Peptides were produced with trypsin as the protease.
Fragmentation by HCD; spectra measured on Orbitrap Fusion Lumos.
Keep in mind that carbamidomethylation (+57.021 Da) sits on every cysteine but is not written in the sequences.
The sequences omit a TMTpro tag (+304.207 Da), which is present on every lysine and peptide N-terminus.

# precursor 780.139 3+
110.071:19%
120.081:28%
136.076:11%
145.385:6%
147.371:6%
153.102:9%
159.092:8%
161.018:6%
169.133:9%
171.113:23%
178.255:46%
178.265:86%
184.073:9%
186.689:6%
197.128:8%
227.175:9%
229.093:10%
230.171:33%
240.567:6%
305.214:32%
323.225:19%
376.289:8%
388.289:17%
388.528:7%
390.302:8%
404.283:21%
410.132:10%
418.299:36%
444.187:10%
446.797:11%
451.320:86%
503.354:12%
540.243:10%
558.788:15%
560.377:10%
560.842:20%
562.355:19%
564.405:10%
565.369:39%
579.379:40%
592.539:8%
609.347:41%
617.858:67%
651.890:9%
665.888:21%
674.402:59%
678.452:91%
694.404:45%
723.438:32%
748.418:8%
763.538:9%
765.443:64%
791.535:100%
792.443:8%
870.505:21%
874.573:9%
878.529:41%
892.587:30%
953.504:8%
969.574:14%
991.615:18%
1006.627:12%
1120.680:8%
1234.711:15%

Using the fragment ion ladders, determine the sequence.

For the precursor at m/z 780.139 in charge state 3+, the neutral mass is 2337.395 Da.

Beginning at water plus a proton (19.018), read the y ions from the C-terminus:
y1 451.320: +432.302 = K(+304.21)
y2 579.379: +128.059 = Q
y3 694.404: +115.025 = D
y4 765.443: +71.039 = A
y5 878.529: +113.086 = L/I
y6 991.615: +113.086 = L/I
From the end of the y ladder to the whole peptide (MH+): 1346.79 = a gap, left open

b ladder from the N-terminus, baseline proton = 1.007:
b1 418.299: +417.292 = L/I with the terminal +304.21
b2 565.369: +147.070 = F
b3 678.452: +113.083 = L/I
b4 791.535: +113.083 = L/I
b5 892.587: +101.052 = T
b6 1006.627: +114.040 = N
b7 1120.680: +114.053 = N
b8 1234.711: +114.031 = N

Across the two ladders, b 1234.711 to the complement of y 991.615: 113.08 = L/I

Record: peptide IFLLTNNNLLLADQK, matched; mass 2337.392 Da, calculated. The masses do not tell L from I, so that choice is not read from the ladders.

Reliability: 0.99
Ion assignments: 120.081 immonium F, 227.175 internal-LL, 229.093 internal-NN, 305.214 tag ion, 390.302 a1, 418.299 b1, 444.187 internal-TNNN, 451.320 y1, 562.355 y2-17, 565.369 b2, 579.379 y2, 678.452 b3, 694.404 y3, 748.418 y4-17, 763.538 a4, 765.443 y4, 791.535 b4, 874.573 b5-18, 878.529 y5, 892.587 b5, 991.615 y6, 1006.627 b6, 1120.680 b7, 1234.711 b8